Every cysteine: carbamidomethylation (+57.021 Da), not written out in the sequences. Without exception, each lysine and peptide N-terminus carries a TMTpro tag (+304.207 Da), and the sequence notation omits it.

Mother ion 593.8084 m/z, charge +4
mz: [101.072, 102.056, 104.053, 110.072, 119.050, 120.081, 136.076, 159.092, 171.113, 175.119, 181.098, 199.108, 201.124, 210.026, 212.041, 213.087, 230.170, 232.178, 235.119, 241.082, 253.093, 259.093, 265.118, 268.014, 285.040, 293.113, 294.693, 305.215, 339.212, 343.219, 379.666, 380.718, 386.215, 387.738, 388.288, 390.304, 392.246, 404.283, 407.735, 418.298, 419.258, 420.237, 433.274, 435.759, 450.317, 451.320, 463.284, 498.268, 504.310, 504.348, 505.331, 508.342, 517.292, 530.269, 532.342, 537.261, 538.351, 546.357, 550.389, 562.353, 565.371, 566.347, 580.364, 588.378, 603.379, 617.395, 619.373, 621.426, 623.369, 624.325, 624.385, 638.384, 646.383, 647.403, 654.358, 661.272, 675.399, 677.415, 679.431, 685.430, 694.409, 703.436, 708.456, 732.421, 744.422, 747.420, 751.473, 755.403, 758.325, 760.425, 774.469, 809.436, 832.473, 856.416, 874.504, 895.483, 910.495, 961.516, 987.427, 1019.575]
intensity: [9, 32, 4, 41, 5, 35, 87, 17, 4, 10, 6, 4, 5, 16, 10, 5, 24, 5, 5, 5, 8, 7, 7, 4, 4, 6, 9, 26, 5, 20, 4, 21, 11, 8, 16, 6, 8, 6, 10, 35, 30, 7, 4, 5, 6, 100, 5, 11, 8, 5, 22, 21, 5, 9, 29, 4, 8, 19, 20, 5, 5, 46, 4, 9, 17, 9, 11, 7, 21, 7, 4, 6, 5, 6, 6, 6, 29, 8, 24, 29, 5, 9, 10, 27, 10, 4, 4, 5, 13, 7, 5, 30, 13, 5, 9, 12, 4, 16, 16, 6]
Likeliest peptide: NIAEYEEWYGQPHK
Confidence: almost certain, 99%
Theoretical neutral mass: 2371.2094 Da; Precursor error: -2.1 ppm; Precursor neutral mass: 2371.204 Da; Residues whose order the peaks leave open: E6-W8, G10-Q11
What each peak is: immonium Q (101.07) | immonium E (102.06) | immonium H (110.07) | immonium Y (136.08) | immonium W (159.09) | y2(2+) (294.69) | whole tag (305.22) | y3(2+) (343.22) | b1 (419.26) | y5(2+) (435.76) | y1 (451.32) | a2 (504.35) | y6(2+) (517.29) | b2 (532.34) | y2 (588.38) | b3 (603.38) | y3 (685.43) | b4 (732.42) | b5 (895.48)

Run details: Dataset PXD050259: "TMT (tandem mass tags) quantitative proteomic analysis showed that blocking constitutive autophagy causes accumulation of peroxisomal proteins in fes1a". The sample derives from Arabidopsis thaliana. Recorded for this sample: material: seedlings; medium: MS solid medium. Digestion was done with trypsin. Setup: Q Exactive HF, HCD.